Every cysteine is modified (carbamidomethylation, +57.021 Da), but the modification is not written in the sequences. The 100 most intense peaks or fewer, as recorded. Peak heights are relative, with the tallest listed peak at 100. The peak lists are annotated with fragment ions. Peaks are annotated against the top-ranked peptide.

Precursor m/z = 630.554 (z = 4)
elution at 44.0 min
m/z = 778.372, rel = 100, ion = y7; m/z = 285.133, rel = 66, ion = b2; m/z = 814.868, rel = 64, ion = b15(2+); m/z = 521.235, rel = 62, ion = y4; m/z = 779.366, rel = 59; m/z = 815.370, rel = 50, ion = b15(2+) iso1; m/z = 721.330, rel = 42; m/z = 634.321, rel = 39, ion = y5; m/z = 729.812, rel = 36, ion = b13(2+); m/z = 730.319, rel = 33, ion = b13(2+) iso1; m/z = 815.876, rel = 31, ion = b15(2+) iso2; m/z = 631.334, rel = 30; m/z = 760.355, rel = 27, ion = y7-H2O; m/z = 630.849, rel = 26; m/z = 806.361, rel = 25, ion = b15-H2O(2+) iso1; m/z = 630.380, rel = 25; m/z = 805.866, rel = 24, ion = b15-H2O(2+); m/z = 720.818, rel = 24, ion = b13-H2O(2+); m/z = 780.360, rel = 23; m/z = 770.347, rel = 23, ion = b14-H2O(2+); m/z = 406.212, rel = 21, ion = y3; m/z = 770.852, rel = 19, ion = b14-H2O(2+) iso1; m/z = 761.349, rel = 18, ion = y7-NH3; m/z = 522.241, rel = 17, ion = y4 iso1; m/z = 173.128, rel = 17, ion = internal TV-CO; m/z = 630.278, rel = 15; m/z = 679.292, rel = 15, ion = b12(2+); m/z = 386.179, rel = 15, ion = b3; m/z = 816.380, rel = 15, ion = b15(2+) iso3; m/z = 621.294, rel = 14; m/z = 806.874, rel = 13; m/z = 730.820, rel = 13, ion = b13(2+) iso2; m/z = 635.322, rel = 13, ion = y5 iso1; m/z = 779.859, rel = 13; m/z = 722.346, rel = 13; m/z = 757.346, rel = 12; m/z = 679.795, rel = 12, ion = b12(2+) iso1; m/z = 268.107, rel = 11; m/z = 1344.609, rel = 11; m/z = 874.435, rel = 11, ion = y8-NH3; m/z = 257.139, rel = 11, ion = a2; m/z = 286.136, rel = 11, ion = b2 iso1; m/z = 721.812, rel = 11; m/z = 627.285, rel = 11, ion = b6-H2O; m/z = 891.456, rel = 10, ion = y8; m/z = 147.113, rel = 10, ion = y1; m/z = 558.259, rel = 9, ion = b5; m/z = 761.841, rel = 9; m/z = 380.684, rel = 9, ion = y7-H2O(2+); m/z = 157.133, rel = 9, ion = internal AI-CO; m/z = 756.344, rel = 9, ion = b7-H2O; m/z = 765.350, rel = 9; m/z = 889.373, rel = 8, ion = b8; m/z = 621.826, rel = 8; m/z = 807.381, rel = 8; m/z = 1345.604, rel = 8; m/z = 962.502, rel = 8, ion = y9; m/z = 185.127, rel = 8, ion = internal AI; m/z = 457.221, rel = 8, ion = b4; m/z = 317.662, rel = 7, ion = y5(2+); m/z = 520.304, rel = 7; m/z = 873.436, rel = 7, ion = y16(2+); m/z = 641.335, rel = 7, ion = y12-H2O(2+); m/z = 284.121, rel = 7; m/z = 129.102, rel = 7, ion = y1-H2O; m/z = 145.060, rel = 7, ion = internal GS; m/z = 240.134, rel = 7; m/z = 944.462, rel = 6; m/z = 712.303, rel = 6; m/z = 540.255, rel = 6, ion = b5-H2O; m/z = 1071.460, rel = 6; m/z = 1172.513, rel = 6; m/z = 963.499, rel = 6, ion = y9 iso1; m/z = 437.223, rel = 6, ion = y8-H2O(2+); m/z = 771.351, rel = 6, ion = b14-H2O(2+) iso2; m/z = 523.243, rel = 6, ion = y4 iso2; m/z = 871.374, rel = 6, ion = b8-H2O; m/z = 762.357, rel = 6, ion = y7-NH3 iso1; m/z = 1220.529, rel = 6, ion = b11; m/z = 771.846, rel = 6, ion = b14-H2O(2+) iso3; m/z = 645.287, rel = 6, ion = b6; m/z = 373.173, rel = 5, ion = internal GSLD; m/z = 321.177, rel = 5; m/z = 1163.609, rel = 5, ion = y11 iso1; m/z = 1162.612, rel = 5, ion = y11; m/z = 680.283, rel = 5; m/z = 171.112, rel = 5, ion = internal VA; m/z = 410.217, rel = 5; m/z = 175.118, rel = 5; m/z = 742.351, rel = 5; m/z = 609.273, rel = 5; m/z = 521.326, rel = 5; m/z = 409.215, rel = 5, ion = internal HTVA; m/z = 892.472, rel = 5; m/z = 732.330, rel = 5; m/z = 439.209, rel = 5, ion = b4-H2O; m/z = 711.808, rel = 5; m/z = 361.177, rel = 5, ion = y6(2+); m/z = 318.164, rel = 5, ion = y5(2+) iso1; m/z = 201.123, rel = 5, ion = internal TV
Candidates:
- FHTATSEDSMLHTVAIGSLDCVK: high
Modifications: only the fixed ones | Chemical formula: C107H171N29O37S2 | Intensity explained: 70% | Backbone bonds with an ion: 18 of 22 | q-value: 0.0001 | From protein: DnaJ homolog subfamily C member 10 (dnj-27, Q9XWE1) | Residues: 480-502 | Organism: Caenorhabditis elegans | Precursor neutral mass: 2518.187 Da | Order not fixed by the main ion series: F1-H2, S9-L11, C21-V22

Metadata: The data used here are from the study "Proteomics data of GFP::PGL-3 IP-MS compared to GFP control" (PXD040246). Sample organism: Caenorhabditis elegans. Sample details: material: embryos; treatment: heat stress (26 °C); extract: GFP-Trap immunoprecipitation. Protease: trypsin. Peptides were fragmented with HCD and the spectra were recorded on Orbitrap Exploris 480.